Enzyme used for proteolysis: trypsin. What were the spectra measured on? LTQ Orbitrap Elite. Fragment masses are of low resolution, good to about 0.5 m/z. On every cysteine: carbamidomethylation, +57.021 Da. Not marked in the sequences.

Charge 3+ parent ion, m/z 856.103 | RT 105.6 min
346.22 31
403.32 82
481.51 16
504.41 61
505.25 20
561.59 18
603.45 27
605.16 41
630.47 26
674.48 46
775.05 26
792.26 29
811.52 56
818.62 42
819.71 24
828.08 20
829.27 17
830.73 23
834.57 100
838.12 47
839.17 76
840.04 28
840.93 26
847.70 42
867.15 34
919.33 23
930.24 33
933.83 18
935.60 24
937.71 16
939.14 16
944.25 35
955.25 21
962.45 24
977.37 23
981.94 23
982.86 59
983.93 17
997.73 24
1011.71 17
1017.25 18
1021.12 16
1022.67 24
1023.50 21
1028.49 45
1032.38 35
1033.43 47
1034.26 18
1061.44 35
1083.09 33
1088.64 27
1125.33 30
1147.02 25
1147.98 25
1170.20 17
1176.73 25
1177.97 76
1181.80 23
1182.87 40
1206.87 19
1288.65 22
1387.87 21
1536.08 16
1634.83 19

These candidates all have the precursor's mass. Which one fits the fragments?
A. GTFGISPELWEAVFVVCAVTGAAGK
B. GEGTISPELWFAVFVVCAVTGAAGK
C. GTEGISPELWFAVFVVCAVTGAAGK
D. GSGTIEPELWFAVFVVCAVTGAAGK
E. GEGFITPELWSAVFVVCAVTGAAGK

E fits best.

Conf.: confident
Matched peaks: 346.22 = y4, 403.32 = y5 +G, 603.45 = y7 +VT, 674.48 = y8 +A, 834.57 = y9 +C, 981.94 = y19++, 1088.64 = y21++ +IT, 605.16 = b6, 1288.65 = b12, 1387.87 = b13 +V, 867.15 = b16++ +FVV, 982.86 = b18++ +CA, 1147.02 = b22++, 504.41 = y6 or b5